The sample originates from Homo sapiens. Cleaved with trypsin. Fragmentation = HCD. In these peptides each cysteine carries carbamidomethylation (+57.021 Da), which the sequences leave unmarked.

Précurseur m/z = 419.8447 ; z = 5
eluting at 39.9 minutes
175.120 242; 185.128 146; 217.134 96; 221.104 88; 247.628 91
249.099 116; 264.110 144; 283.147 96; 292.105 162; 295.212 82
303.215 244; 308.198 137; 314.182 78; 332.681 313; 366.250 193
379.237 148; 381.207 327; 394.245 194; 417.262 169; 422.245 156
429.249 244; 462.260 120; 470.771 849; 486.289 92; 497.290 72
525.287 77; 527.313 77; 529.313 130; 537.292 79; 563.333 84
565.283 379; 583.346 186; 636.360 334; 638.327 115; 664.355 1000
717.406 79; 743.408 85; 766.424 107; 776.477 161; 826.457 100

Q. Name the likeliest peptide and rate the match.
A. RHEAAVPPLAIPSARPEKR
Probability correct: 99%
Other possibilities: -

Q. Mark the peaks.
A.
175.120	y1+ +R
303.215	y2+ +K
529.313	y4+ +PE
422.245	y7++ +SAR
470.771	y8++ +P
314.182	y8+++
527.313	y9++ +I
247.628	b4++
565.283	b5+ +A
283.147	b5++
664.355	b6+ +V
332.681	b6++
381.207	b7++ +P
826.457	y7-NH3+
462.260	y8-NH3++
537.292	a5+
636.360	a6+
185.128	internal LA
308.198	internal PPL
379.237	internal PPLA
638.327	internal PSARPE

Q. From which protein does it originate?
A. Zinc finger CCCH domain-containing protein 14 (ZC3H14, Q6PJT7), residues 109 to 127.